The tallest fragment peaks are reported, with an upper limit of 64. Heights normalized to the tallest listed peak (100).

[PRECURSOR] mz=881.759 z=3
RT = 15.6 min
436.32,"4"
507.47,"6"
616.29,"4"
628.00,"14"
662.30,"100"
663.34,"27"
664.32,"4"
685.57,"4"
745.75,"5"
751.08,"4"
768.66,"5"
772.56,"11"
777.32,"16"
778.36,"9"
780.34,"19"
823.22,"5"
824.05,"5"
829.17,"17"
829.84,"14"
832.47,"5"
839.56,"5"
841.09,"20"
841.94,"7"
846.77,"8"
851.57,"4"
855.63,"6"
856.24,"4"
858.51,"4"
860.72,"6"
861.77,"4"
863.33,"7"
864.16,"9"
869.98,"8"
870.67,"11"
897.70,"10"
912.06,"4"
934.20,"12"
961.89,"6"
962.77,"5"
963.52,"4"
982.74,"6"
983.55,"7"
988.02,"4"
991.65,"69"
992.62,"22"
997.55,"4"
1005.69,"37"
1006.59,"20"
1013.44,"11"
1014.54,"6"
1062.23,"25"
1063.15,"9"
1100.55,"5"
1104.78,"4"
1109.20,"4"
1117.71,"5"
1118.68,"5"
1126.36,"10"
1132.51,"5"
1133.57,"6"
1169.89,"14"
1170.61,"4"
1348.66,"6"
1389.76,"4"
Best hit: GTFSQLSELHC(pam)DKLHVDPENFR [probable]
Mods: propionamide on C11
Formula: C115H175N33O37S
Calculated mass: 2642.2547 Da
Share of listed intensity explained: 64%
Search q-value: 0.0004
Protein match: Hemoglobin subunit delta (HBD, P02042)
Measured neutral mass: 2642.255 Da
Residues whose order the peaks leave open: G1-T2, S4-Q5, K13-L14, H15-V16, P18-E19, N20-R22
Matched peaks: 662.30 is y5, 991.65 is b17(2+), 1005.69 is y16(2+), 663.34 is y5 13C, 1062.23 is y17(2+), 841.09 is y13(2+), 780.34 is y19(3+), 829.17 is y20(3+), 777.32 is y6, 1169.89 is y19(2+), 628.00 is y10(2+), 934.20 is b16(2+), 1013.44 is y8, 772.56 is y12(2+), 897.70 is y14(2+), 1126.36 is y18(2+) or y9, 778.36 is y6 13C, 1014.54 is y8 13C, 961.89 is y15(2+), 1100.55 is b10, 1104.78 is b19(2+), 1389.76 is b12, 436.32 is y3, 616.29 is b6-H2O, 685.57 is y11(2+)

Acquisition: Derived from Homo sapiens. The sample: clinical group: herniated disc. The sample was digested using trypsin. Precursors were fragmented using CID; instrument: LTQ Orbitrap Velos. Fragment masses are of low resolution, good to about 0.5 m/z.